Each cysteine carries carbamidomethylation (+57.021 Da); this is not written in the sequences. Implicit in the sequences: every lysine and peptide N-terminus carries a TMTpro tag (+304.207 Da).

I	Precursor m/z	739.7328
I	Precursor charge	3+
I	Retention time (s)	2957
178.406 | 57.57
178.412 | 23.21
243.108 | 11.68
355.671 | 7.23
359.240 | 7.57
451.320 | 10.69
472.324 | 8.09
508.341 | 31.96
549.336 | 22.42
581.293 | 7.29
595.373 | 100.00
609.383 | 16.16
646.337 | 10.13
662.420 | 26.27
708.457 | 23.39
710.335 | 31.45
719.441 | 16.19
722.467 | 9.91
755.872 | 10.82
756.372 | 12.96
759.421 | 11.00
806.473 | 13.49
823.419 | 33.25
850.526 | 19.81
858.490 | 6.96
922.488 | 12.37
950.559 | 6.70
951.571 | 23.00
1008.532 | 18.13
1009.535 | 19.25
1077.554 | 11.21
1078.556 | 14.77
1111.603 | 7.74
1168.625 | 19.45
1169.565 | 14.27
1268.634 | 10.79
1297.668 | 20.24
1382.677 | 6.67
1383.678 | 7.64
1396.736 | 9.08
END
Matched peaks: 451.320 (y1 +K) | 508.341 (y2 +G) | 595.373 (y3 +S) | 708.457 (y4 +I) | 950.559 (y6 +NQ) | 549.336 (b2 +PF) | 662.420 (b3 +L) | 719.441 (b4 +G) | 806.473 (b5 +S) | 1008.532 (b7 +SD) | 1009.535 (b7 iso1)
Match: PFLGSSDCVNQISGK, probability 0.99
Molecular formula: C84[13C]14H159N21[15N]4O30S; Theoretical neutral mass: 2216.1756 Da; Mass error: +0.4 ppm; Intensity explained: 39%; Backbone bonds with an ion: 10 of 14; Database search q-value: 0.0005; From protein: Oxysterol-binding protein-related protein 8 (OSBPL8, Q9BZF1); Location: 610-624; Measured neutral mass: 2216.177 Da; Residues the ladder does not order: P1-F2, S6-D7, C8-V9, N10-Q11

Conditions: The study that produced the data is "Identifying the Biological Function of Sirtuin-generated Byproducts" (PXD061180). The sample was prepared from Homo sapiens. Recorded for this sample: strain: HCT116; material: cell lysate; extract: soluble fraction after 48-58 °C heat gradient; multiplexed treatments: water control, O-acetyl-ADP-ribose, ADP-ribose, nicotinamide, NAD, AMP (1 mM each). Protein digestion was performed with trypsin. Spectra were acquired by HCD fragmentation; the instrument was Orbitrap Fusion Lumos.